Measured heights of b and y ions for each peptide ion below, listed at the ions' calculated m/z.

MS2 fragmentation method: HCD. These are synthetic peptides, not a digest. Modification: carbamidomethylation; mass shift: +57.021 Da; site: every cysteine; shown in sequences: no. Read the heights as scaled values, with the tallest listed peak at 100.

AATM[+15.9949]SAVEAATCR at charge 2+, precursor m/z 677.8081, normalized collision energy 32
143.0815	8	b2+
175.1190	7	y1+
244.1292	15	b3+
335.1496	8	y2+
391.1646	5	b4+
436.1973	19	y3+
478.1966	5	b5+
507.2344	29	y4+
549.2337	6	b6+
556.2472	3	y10++
578.2715	54	y5+
606.7710	5	y11++
648.3021	3	b7+
707.3141	100	y6+
777.3447	2	b8+
806.3825	92	y7+
848.3818	1	b9+
877.4196	52	y8+
964.4517	94	y9+
1111.4871	11	y10+
1212.5348	4	y11+

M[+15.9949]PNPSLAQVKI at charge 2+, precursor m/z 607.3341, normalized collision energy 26
132.1019	4	y1+
245.0954	58	b2+
260.1969	65	y2+
359.1384	42	b3+
359.2653	17	y3+
428.2686	10	y8++
485.2900	16	y9++
487.3239	12	y4+
533.8164	14	y10++
541.7868	7	b10++
543.2231	4	b5+
558.3610	37	y5+
656.3073	13	b6+
671.4450	10	y6+
727.3444	14	b7+
758.4771	8	y7+
855.4029	17	b8+
855.5298	100	y8+
954.4713	54	b9+
969.5728	29	y9+
1066.6255	16	y10+
1082.5663	4	b10+

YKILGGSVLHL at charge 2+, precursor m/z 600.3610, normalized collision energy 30
132.1019	15	y1+
269.1608	63	y2+
292.1656	91	b2+
382.2449	16	y3+
405.2496	62	b3+
518.3337	16	b4+
518.8293	22	y10++
534.8137	11	b10++
568.3453	4	y5+
625.3668	14	y6+
682.3882	83	y7+
795.4723	97	y8+
818.4771	7	b8+
908.5564	100	y9+
931.5612	13	b9+

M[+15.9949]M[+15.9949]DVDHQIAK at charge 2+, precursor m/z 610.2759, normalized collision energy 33
147.1128	58	y1+
218.1499	85	y2+
295.0781	31	b2+
331.2340	28	y3+
410.1050	22	b3+
445.1626	66	b7++
459.2926	21	y4+
463.2405	7	y8++
536.7582	16	y9++
596.3515	48	y5+
624.2004	12	b5+
711.3784	64	y6+
761.2593	19	b6+
810.4468	38	y7+
889.3179	26	b7+
925.4738	100	y8+
1002.4019	14	b8+
1072.5092	13	y9+

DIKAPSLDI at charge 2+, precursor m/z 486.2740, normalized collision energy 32
132.1019	100	y1+
229.1183	45	b2+
247.1288	94	y2+
357.2133	15	b3+
360.2129	3	y3+
428.2504	89	b4+
525.3031	12	b5+
544.2977	31	y5+
612.3351	94	b6+
615.3348	7	y6+
725.4192	22	b7+
743.4298	43	y7+
840.4462	24	b8+

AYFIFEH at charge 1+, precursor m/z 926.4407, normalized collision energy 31
156.0768	76	y1+
235.1077	41	b2+
285.1194	25	y2+
382.1761	100	b3+
432.1878	56	y3+
495.2602	13	b4+
545.2719	16	y4+
642.3286	8	b5+
692.3402	10	y5+

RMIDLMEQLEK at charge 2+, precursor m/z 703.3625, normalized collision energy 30
147.1128	70	y1+
276.1554	50	y2+
389.2395	30	y3+
445.2172	20	b7++
509.2464	20	b8++
516.2599	50	b4+
517.2980	10	y4+
629.3439	40	b5+
760.3844	70	b6+
889.4270	60	b7+
890.4652	40	y7+
1017.4856	100	b8+
1130.5697	60	b9+
1259.6123	60	b10+

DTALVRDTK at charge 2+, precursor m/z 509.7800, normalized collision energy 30
147.1128	11	y1+
217.0819	21	b2+
248.1605	95	y2+
288.1190	17	b3+
363.1874	58	y3+
401.7427	24	y7++
452.2665	30	y8++
519.2885	15	y4+
618.3569	38	y5+
656.3726	12	b6+
731.4410	30	y6+
771.3995	100	b7+
802.4781	42	y7+
872.4472	10	b8+

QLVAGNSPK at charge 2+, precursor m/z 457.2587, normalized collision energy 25
147.1128	1	y1+
242.1499	18	b2+
244.1656	8	y2+
287.1532	3	y6++
331.1976	5	y3+
336.6874	19	y7++
341.2183	8	b3+
445.2405	4	y4+
502.2620	51	y5+
573.2991	100	y6+
672.3675	71	y7+
785.4516	5	y8+

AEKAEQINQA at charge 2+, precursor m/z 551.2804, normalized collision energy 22
201.0870	24	b2+
218.1135	31	y2+
329.1819	6	b3+
332.1565	52	y3+
385.7058	2	b7++
400.2191	11	b4+
442.7273	22	b8++
445.2405	16	y4+
451.2405	30	y8++
506.7565	100	b9++
515.7618	3	y9++
529.2617	33	b5+
573.2991	17	y5+
657.3203	36	b6+
702.3417	3	y6+
770.4043	90	b7+
773.3788	8	y7+
884.4472	57	b8+
901.4738	17	y8+

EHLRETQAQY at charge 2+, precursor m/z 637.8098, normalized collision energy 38
182.0812	67	y1+
267.1088	100	b2+
310.1397	13	y2+
333.1719	5	b5++
380.1928	28	b3+
383.6957	27	b6++
447.7250	68	b7++
483.2436	48	b8++
536.2939	22	b4+
547.2729	7	b9++
665.3365	18	b5+
766.3842	52	b6+
894.4428	97	b7+
895.4268	62	y7+
965.4799	100	b8+
1008.5109	42	y8+
1093.5385	22	b9+